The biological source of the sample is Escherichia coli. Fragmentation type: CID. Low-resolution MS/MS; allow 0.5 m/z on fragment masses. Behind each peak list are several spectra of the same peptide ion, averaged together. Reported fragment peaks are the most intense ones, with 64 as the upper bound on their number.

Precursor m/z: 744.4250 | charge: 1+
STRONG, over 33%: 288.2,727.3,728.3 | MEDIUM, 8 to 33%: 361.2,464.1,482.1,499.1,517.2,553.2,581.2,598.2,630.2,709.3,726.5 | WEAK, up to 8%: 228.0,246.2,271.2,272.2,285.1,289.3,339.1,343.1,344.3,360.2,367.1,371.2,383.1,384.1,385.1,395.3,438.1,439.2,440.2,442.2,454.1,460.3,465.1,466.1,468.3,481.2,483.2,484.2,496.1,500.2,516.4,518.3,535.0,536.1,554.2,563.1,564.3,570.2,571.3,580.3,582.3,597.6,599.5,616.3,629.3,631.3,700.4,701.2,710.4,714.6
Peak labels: y3+ at 361.2, y5+ at 517.2, y6+ at 630.2, b5+ at 499.1, b6+ at 598.2, precursor-NH3+ at 727.3, b5+ isotope at 500.2, y5+ isotope at 518.3, y6+ isotope at 631.3
Candidate peptides:
#1 NLGVDVK: confident
PTMs: none | Formula: C32H57N9O11 | Monoisotopic mass: 743.4178 Da | Bonds covered: 5 of 6 | Protein match: Periplasmic murein peptide-binding protein MppA (mppA, P77348) | Position in protein: 405-411 | Species: Escherichia coli